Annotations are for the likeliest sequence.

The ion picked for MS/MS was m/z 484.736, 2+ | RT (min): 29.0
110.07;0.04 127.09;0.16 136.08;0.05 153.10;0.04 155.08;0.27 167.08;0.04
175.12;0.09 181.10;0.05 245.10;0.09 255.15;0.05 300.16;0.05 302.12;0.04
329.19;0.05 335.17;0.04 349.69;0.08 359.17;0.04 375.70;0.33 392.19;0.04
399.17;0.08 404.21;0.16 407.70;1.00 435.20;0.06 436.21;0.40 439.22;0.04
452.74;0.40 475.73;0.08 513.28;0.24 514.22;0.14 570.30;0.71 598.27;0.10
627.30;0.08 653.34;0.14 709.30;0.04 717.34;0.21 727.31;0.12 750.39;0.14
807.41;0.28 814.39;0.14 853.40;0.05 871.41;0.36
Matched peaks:
* 407.70 = y8++
* 570.30 = y6
* 452.74 = precursor-CH4SO++
* 436.21 = y9++
* 871.41 = y9
* 375.70 = y8-CH4SO++
* 807.41 = y9-CH4SO
* 155.08 = b2
* 513.28 = y5
* 717.34 = y7
* 127.09 = a2
* 404.21 = y9-CH4SO++
* 814.39 = y8
* 653.34 = y7-CH4SO
* 750.39 = y8-CH4SO
* 245.10 = internal PM[Oxidation]
* 175.12 = y1
* 399.17 = b4
* 475.73 = precursor-H2O++
* 853.40 = y9-H2O
* 255.15 = y2-NH3
* 329.19 = y3
* 392.19 = b5-CH4SO
* 335.17 = b4-CH4SO
* 302.12 = internal GPM[Oxidation]
* 359.17 = y7++
Ranked matches: {"PGPM[Oxidation]GPSGPR": "very strong, 99%"}
PTMs: oxidation on M4; Chemical formula: C40H65N13O13S; Bond coverage: 7 of 9; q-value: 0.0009; Peptide ends: one end was not made by the enzyme

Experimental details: Conditions of this sample: organism: Panthera leo; material: bone; setting: modern museum specimen; extract: ammonium bicarbonate extraction, trypsin digestion. The sample was digested using trypsin. The spectra come from Orbitrap Exploris 480, and fragmentation was by HCD.